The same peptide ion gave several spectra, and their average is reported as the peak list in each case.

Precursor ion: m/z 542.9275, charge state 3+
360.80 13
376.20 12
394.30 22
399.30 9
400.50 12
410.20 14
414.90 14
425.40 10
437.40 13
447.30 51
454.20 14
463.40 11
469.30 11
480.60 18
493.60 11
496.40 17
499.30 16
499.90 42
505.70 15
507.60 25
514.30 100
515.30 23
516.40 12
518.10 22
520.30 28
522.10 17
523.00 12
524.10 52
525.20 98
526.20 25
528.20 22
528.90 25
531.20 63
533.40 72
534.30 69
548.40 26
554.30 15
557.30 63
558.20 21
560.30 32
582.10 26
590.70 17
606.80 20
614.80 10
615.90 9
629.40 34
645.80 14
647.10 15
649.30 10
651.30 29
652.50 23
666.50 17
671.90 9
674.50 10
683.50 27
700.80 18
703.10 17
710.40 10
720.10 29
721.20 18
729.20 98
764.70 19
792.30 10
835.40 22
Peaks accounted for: 447.30 -> y4, 560.30 -> y5 +L, 835.40 -> y7 +DC(+57.02), 499.90 -> y8²⁺ +Y, 557.30 -> y9²⁺ +D, 606.80 -> y10²⁺ +V, 720.10 -> y12²⁺ +LL, 514.30 -> b5, 629.40 -> b6 +D, 454.20 -> b8²⁺ +YD, 525.20 -> b9-H2O²⁺, 515.30 -> b5 13C
Proposed peptide: TSLLVDYDC(+57.02)LDANK
ID confidence: 0.99
Alternative assignments: none
Mods: carbamidomethylation on C9 | Elemental formula: C69H111N17O26S | Explained intensity: 32% | Cleavages seen: 8 of 13 | Protein match: Thioredoxin domain-containing protein C21C3.12c (SPBC21C3.12c, Q9P7L1) | Order taken from the database: T1-S2, D11-K14

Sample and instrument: Taxonomy: Schizosaccharomyces pombe. The data were collected using CID fragmentation. Fragments were measured at unit resolution, so match them within 0.5 m/z.